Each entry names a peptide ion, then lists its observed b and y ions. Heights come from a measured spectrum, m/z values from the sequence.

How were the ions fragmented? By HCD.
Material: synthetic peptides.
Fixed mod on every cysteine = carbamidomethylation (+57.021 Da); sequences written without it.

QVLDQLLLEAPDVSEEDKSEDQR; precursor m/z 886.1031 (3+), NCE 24
m/z 175.119 intensiteit 2 <y_1>,
m/z 228.134 intensiteit 30 <b_2>,
m/z 303.178 intensiteit 35 <y_2>,
m/z 341.218 intensiteit 11 <b_3>,
m/z 381.691 intensiteit 2 <y_6²⁺>,
m/z 418.204 intensiteit 3 <y_3>,
m/z 456.245 intensiteit 10 <b_4>,
m/z 584.304 intensiteit 10 <b_5>,
m/z 611.763 intensiteit 3 <y_10²⁺>,
m/z 634.279 intensiteit 3 <y_5>,
m/z 661.297 intensiteit 7 <y_11²⁺>,
m/z 697.388 intensiteit 11 <b_6>,
m/z 762.374 intensiteit 4 <y_6>,
m/z 767.337 intensiteit 47 <y_13²⁺>,
m/z 802.855 intensiteit 61 <y_14²⁺>,
m/z 810.472 intensiteit 12 <b_7>,
m/z 867.377 intensiteit 80 <y_15²⁺>,
m/z 877.401 intensiteit 3 <y_7>,
m/z 923.556 intensiteit 7 <b_8>,
m/z 923.919 intensiteit 100 <y_16²⁺>,
m/z 980.461 intensiteit 90 <y_17²⁺>,
m/z 1006.444 intensiteit 2 <y_8>,
m/z 1037.003 intensiteit 38 <y_18²⁺>,
m/z 1052.599 intensiteit 5 <b_9>,
m/z 1101.032 intensiteit 18 <y_19²⁺>,
m/z 1123.636 intensiteit 3 <b_10>,
m/z 1135.486 intensiteit 2 <y_9>,
m/z 1158.546 intensiteit 25 <y_20²⁺>,
m/z 1177.566 intensiteit 2 <b_21²⁺>,
m/z 1215.088 intensiteit 46 <y_21²⁺>,
m/z 1222.518 intensiteit 6 <y_10>,
m/z 1321.587 intensiteit 2 <y_11>,
m/z 1436.614 intensiteit 1 <y_12>,
m/z 1533.666 intensiteit 8 <y_13>,
m/z 1604.703 intensiteit 3 <y_14>,
m/z 1733.746 intensiteit 2 <y_15>,
m/z 1846.830 intensiteit 1 <y_16>

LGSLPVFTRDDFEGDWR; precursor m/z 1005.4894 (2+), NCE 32
m/z 171.113 intensiteit 2 <b_2>,
m/z 175.119 intensiteit 9 <y_1>,
m/z 258.145 intensiteit 9 <b_3>,
m/z 361.198 intensiteit 100 <y_2>,
m/z 533.247 intensiteit 6 <y_4>,
m/z 809.358 intensiteit 12 <y_6>,
m/z 820.379 intensiteit 2 <y_13²⁺>,
m/z 924.385 intensiteit 5 <y_7>,
m/z 1039.412 intensiteit 2 <y_8>,
m/z 1086.594 intensiteit 4 <b_10>,
m/z 1201.621 intensiteit 10 <b_11>,
m/z 1477.732 intensiteit 3 <b_13>,
m/z 1649.781 intensiteit 32 <b_15>

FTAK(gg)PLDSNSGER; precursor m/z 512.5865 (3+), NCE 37
m/z 175.119 intensiteit 21 <y_1>,
m/z 249.123 intensiteit 17 <b_2>,
m/z 304.162 intensiteit 3 <y_2>,
m/z 361.183 intensiteit 19 <y_3>,
m/z 448.215 intensiteit 39 <y_4>,
m/z 487.731 intensiteit 10 <y_9²⁺>,
m/z 562.258 intensiteit 22 <y_5>,
m/z 608.799 intensiteit 6 <y_10²⁺>,
m/z 649.290 intensiteit 57 <y_6>,
m/z 764.317 intensiteit 44 <y_7>,
m/z 877.401 intensiteit 16 <y_8>,
m/z 974.454 intensiteit 100 <y_9>